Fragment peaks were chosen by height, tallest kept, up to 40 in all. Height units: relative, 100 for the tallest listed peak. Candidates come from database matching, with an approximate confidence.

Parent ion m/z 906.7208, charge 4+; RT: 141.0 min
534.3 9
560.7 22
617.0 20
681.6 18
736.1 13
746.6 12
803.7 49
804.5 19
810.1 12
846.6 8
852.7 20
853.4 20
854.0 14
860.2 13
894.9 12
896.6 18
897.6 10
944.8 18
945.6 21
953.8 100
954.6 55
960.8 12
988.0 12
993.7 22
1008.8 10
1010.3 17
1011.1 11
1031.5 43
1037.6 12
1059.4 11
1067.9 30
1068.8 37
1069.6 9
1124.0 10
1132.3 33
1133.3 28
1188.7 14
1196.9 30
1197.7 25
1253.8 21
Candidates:
1. AFAMIIDK[TMT6plex]LEEDINSSM[Oxidation]TNSTAASRPPVTLR 85%
2. other 15%
PTMs: a TMT 6/10/11-plex tag on K8 and oxidation on M17
Precursor error: +0.1 ppm
Explained intensity: 47%
Bond coverage: 8 of 30
Protein's organism: Homo sapiens
Neutral mass: 3622.854 Da
Order not shown by the fragments: A1-K8, E11-D12, S16-M17, T18-R31
Assigned peaks:
y14^2+	736.1
y17^2+	896.6
y18^2+	953.8
y19^2+	1010.3
y21^2+	1132.3
y22^2+	1196.9
b8^2+	560.7
b9^2+	617.0
b10^2+	681.6
b12^2+	803.7
b13^2+	860.2
b15^2+	960.8
y20^2+ or y10	1067.9
y27^3+ or b17-H2O^2+	1068.8

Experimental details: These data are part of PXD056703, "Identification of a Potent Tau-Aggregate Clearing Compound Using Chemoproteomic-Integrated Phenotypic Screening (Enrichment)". organism=Homo sapiens. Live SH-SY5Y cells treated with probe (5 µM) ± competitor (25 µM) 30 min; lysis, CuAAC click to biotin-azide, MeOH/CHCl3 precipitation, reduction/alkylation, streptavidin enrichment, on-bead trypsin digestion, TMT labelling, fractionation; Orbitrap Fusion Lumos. Experimental condition: strain: SH-SY5Y; material: cell lysate; extract: streptavidin enrichment of probe-labelled proteins. For digestion, trypsin was used. Setup: Orbitrap Fusion Lumos, CID. The fragment scans are low resolution (about ±0.5 m/z).